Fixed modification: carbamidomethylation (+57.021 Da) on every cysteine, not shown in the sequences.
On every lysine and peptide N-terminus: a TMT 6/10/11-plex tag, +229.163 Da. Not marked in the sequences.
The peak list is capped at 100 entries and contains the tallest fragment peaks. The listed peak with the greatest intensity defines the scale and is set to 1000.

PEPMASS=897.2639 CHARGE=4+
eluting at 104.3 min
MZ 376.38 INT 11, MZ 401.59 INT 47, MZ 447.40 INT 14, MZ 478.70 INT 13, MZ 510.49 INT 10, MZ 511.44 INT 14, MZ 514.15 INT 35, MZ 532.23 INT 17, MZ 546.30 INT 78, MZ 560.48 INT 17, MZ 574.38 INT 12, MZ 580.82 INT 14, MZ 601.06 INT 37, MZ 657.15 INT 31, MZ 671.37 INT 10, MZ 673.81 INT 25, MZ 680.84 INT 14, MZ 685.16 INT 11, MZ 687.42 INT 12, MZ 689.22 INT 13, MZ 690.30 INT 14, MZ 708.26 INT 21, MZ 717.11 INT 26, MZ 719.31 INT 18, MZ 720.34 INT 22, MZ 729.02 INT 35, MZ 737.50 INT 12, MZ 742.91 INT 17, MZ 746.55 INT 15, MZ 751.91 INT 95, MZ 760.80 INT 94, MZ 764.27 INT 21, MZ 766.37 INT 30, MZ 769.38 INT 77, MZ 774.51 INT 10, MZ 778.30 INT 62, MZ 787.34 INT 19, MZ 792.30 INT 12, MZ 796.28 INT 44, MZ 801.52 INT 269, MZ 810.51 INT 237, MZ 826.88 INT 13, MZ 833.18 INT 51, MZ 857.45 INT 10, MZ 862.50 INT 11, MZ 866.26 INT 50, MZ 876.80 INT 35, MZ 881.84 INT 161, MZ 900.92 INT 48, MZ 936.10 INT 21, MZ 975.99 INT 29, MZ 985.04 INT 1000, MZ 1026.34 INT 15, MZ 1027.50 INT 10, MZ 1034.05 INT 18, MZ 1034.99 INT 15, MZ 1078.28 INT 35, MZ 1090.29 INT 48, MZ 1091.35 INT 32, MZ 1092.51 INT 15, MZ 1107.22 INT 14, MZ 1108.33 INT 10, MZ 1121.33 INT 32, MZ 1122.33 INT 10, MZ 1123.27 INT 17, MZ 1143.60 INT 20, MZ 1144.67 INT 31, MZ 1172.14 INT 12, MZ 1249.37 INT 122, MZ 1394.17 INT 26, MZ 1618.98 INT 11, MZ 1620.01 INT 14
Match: VKDM(+15.99)AAPGTSSVPAPTAGNAEKLEIAK - almost certain, 99%
Modified residues: oxidation on M4
Formula: C146[13C]16H273N35[15N]4O48S
Matched intensity: 42%
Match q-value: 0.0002
From protein: Probable ATP-dependent RNA helicase DDX46 (DDX46, Q7L014)
Species: Homo sapiens
Neutral mass: 3585.026 Da
Order taken from the database: V1-D3, M4-T9, P15-K27
Annotated peaks: y15++ at 985.04 | b3 at 801.52 | b11++ at 760.80 | y13++ at 900.92 | y18++ at 1121.33 | b10++ at 717.11 | y14++ at 936.10

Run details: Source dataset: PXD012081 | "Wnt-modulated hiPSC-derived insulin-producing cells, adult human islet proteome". Sampled organism(s): Homo sapiens. Sample conditions: run type: fraction series; material: hiPSC-derived pancreatic endocrine cells and adult pancreatic islets (mixed in TMT pool); extract: basic pH reversed-phase peptide fraction. Proteins were cut into peptides with trypsin. Instrument: Orbitrap Fusion; fragmentation: CID. MS2 resolution: low (0.5 m/z tolerance).